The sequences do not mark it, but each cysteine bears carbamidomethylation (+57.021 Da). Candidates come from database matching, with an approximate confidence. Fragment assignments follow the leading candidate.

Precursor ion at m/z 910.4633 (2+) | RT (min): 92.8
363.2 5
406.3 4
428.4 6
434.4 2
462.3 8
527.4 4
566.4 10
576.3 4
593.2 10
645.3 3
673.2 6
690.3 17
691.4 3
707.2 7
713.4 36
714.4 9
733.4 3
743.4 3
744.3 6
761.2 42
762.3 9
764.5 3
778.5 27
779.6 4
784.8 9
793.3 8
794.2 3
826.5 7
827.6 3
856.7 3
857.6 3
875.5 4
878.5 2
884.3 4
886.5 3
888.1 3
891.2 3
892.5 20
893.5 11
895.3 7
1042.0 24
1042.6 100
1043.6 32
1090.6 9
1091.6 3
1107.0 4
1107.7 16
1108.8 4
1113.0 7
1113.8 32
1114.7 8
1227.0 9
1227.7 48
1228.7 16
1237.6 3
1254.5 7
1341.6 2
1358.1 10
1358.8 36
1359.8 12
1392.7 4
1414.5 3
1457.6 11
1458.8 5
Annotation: y9 (1042.6), y10 +A (1113.8), y11 +N (1227.7), y12 +M (1358.8), y13 +V (1457.6), b3 +YAQ (363.2), b4 +V (462.3), b5 +M (593.2), b7 +NA (778.5), b8 +P (875.5), b5-NH3 (576.3), b6-NH3 (690.3), a4 (434.4), b6-NH3+i (691.4), b7+i (779.6), y9+i (1043.6), y10+i (1114.7), y11+i (1228.7), y12+i (1359.8), y13+i (1458.8)
Possible sequences:
1. YAQVMNAPLIFCSTAK[Label:13C(6)], probable
Modified residues: a heavy SILAC label on K16; Elemental formula: C75[13C]6H128N20O23S2; Protein's organism: Saccharomyces cerevisiae; Residues the ladder does not order: Y1-Q3, L9-K16

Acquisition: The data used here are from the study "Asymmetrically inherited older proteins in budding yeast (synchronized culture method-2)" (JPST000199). This sample is of Saccharomyces cerevisiae origin. Sample details: run type: fraction series; material: mother cells; time: one synchronized cell cycle from virgin G1 cells; fraction: 22. Proteolysis was carried out with trypsin. Instrument = LTQ Orbitrap. Fragment m/z values are accurate only to about 0.5.